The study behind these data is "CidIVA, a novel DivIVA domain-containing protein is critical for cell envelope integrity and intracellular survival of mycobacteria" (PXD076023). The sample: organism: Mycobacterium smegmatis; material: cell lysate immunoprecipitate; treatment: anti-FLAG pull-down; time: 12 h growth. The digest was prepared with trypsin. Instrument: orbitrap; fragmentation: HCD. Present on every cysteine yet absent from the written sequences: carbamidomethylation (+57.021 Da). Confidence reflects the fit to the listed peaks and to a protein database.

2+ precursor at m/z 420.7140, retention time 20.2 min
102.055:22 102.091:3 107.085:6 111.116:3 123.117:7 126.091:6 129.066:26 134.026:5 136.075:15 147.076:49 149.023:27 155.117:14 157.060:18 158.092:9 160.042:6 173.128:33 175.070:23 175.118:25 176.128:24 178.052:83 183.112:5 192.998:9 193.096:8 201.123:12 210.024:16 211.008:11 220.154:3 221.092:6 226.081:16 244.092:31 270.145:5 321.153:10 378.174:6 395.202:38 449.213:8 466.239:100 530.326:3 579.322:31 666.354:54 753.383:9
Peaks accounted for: 175.118 y1 +R, 395.202 y3 +GY, 466.239 y4 +A, 579.322 y5 +L, 666.354 y6 +S, 753.383 y7 +S, 175.070 b2 +SS, 158.092 y1-NH3, 321.153 y2-NH3, 378.174 y3-NH3, 449.213 y4-NH3, 157.060 b2-H2O, 244.092 b3-H2O, 147.076 a2, 129.066 int(AG), 173.128 int(SL-CO), 183.112 int(SL-H2O), 193.096 int(GY-CO), 201.123 int(SL), 221.092 int(GY), 136.075 immonium Y
Peptide candidates:
1. SSSLAGYR, probability 99%
Molecular formula: C35H57N11O13
Explained intensity: 66%
Bond coverage: 6 of 7
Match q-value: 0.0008
Order not fixed by the main ion series: G6-Y7